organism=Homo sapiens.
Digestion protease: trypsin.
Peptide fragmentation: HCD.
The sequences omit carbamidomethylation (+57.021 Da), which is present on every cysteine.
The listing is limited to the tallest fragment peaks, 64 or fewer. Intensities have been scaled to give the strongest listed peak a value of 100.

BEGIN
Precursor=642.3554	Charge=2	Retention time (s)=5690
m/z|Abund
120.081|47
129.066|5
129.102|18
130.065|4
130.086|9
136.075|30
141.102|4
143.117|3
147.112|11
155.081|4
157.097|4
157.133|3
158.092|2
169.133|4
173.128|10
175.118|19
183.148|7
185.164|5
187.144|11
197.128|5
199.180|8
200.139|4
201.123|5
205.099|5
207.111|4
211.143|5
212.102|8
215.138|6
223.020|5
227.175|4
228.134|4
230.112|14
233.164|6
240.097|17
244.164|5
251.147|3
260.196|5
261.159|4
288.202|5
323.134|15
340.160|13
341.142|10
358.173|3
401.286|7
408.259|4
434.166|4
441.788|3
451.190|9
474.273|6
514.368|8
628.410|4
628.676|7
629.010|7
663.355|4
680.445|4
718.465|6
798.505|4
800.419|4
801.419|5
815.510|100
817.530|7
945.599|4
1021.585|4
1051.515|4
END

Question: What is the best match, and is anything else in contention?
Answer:
1) [-17.0265]-QQTQPGFILLR, near certain, 99%

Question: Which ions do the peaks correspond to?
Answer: {"120.08": "immonium F", "155.08": "int. PG", "158.09": "y1-NH3", "175.12": "y1", "199.18": "int. IL-CO", "212.10": "a2", "227.18": "int. IL", "230.11": "int. QT", "233.16": "int. FI-CO", "240.10": "b2", "261.16": "int. FI", "288.20": "y2", "323.13": "b3-H2O", "340.16": "int. QTQ-H2O", "341.14": "b3", "358.17": "int. QTQ", "401.29": "y3", "408.26": "y7^2", "451.19": "b4-H2O", "514.37": "y4", "718.47": "y6", "815.51": "y7"}

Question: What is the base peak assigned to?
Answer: The annotation at m/z 815.510 is y7, which stands for the last 7 residues (PGFILLR), charge 1+.

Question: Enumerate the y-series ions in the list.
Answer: y1, y2, y3, y4, y6 and y7.

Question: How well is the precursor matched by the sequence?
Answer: The calculated m/z equals 642.3590; accordingly, the error equals -5.5 ppm.

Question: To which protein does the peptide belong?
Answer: Telomere length regulation protein TEL2 homolog (TELO2, Q9Y4R8), residues 143 to 153.